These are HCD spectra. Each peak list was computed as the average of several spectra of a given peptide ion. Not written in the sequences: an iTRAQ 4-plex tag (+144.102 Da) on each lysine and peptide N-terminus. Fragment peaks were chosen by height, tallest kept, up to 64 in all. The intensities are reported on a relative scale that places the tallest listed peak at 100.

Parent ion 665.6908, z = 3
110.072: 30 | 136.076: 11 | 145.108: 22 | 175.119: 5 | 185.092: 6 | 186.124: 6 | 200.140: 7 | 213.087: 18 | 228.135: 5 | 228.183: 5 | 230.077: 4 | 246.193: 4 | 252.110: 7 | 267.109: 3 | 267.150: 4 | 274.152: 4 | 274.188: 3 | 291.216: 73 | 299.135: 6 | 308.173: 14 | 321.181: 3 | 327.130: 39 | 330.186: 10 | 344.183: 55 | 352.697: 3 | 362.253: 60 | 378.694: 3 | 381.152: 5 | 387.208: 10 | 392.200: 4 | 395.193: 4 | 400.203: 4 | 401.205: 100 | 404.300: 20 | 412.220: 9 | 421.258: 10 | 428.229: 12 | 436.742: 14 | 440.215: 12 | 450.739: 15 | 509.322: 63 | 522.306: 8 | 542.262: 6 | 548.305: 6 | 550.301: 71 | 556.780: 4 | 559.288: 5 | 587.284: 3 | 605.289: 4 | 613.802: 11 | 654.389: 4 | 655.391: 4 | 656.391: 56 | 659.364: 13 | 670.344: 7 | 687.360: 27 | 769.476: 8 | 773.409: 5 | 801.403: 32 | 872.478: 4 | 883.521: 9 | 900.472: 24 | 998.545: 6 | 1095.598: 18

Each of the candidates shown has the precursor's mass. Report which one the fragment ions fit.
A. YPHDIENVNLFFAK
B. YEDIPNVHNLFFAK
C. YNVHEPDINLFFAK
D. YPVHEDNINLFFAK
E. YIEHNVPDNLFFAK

Final answer: E, YIEHNVPDNLFFAK.

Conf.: 99%
Fragment ions: 401.21 b5++, 291.22 y1, 550.30 b3, 509.32 y3, 362.25 y2, 656.39 y4, 344.18 b4++, 327.13 internal-PDN, 801.40 b5, 110.07 immonium H, 687.36 b4, 900.47 b6, 145.11 intact tag, 1095.60 y8, 213.09 internal-PD, 450.74 b6++, 308.17 b1, 659.36 a4, 440.22 internal-PDNL, 136.08 immonium Y, 613.80 b9++, 421.26 b2, 883.52 y6, 522.31 a3, 769.48 y5, 670.34 b10++, 252.11 internal-HN, 200.14 internal-NL-CO, 548.31 y8++, 185.09 internal-PD-CO, 998.55 y7, 228.14 internal-NL, 773.41 a5, 381.15 internal-EHN, 556.78 b8++, 872.48 a6, 392.20 b5-H2O++, 605.29 b9-NH3++, 230.08 internal-DN, 587.28 internal-PDNLF, 267.11 internal-EH, 274.19 y1-NH3